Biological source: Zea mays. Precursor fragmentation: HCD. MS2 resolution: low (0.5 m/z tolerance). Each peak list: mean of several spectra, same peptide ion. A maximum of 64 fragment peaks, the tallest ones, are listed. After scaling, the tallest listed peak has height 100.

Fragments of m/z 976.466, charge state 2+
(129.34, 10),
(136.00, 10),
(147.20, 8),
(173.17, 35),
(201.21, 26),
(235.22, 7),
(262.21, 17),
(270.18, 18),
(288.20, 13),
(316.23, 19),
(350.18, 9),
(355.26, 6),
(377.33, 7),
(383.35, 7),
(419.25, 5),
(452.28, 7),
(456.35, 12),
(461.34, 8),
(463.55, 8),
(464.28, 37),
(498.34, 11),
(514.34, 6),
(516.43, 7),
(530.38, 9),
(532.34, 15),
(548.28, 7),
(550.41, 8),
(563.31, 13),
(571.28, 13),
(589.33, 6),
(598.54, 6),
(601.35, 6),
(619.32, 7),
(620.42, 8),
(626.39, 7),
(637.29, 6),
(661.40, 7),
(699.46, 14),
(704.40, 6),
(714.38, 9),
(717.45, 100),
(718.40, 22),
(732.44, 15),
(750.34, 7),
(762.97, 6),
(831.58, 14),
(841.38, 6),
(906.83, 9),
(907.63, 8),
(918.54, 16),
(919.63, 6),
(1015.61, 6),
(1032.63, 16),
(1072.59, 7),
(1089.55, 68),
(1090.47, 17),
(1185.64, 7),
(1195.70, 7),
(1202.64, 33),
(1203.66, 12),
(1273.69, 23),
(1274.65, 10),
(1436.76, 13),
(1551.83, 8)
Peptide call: SISLDYALGNSNPGVSDDK (near certain, 99%)
PTMs: none
Elemental formula: C82H130N22O33
Calculated mass: 1950.9171 Da
Explained intensity: 72%
Bonds covered: 17 of 18
Fragment ions: y1 = 147.20, a2 = 173.17, b2 = 201.21, y2 = 262.21, b3-H2O = 270.18, b3 = 288.20, y3 = 377.33, b4-H2O = 383.35, y4 = 464.28, b5-H2O = 498.34, b5 = 516.43, y5 = 563.31, y6 = 620.42, y13²⁺ = 637.29, b6-H2O = 661.40, y7-H2O = 699.46, y7 = 717.45, y7 13C = 718.40, b7-H2O = 732.44, b7 = 750.34, y8 = 831.58, y9 = 918.54, y9 13C = 919.63, y10-NH3 = 1015.61, y10 = 1032.63, y11-NH3 = 1072.59, y11 = 1089.55, y11 13C = 1090.47, y12-NH3 = 1185.64, y12 = 1202.64, y12 13C = 1203.66, y13 = 1273.69, y13 13C = 1274.65, y14 = 1436.76, y15 = 1551.83